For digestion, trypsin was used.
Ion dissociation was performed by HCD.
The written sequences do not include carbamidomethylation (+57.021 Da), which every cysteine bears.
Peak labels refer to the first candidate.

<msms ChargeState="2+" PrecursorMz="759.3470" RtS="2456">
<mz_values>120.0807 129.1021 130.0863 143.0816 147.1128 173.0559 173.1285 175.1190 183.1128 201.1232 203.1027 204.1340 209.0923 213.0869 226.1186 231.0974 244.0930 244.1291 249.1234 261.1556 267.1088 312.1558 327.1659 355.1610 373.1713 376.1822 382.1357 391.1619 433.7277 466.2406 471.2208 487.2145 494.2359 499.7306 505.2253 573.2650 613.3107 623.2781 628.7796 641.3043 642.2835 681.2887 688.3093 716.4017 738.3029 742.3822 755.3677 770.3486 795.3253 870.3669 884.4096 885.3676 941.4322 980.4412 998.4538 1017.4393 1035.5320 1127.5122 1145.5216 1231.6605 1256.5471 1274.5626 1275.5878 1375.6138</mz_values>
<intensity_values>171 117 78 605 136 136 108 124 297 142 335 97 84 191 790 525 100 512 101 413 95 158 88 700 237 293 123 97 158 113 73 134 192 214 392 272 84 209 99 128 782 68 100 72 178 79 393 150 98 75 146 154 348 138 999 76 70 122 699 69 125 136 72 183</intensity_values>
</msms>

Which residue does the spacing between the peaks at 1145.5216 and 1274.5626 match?
The step is 129.0410; glutamate (E) has residue mass 129.0426 and matches it.

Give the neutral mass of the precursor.
Subtract 1.00728 from the m/z and multiply the result by 2: 1516.679 Da.

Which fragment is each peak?
147.1128 (y1 +K) | 204.1340 (y2 +G) | 261.1556 (y3 +G) | 376.1822 (y4 +D) | 505.2253 (y5 +E) | 642.2835 (y6 +H) | 755.3677 (y7 +L) | 884.4096 (y8 +E) | 941.4322 (y9 +G) | 471.2208 (y9(2+)) | 998.4538 (y10 +G) | 499.7306 (y10(2+)) | 1145.5216 (y11 +F) | 573.2650 (y11(2+)) | 1274.5626 (y12 +E) | 1375.6138 (y13 +T) | 688.3093 (y13(2+)) | 143.0816 (b1 +[Carbamyl]-V) | 244.1291 (b2 +T) | 373.1713 (b3 +E) | 129.1021 (y1-18) | 130.0863 (y1-17) | 487.2145 (y5-18) | 980.4412 (y10-18) | 1127.5122 (y11-18) | 1256.5471 (y12-18) | 628.7796 (y12-18(2+)) | 226.1186 (b2-18) | 355.1610 (b3-18) | 173.0559 (int(DG)) | 203.1027 (int(TE-28)) | 213.0869 (int(TE-18)) | 231.0974 (int(TE)) | 244.0930 (int(GGE)) | 267.1088 (int(HE)) | 382.1357 (int(HED)) | 391.1619 (int(EFGG)) | 120.0807 (imm F)

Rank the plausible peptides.
#1 [Carbamyl]-VTEFGGELHEDGGK: 99%

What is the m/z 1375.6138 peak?
That peak, m/z 1375.6138, is y13: the last 13 residues (TEFGGELHEDGGK), charge 1+.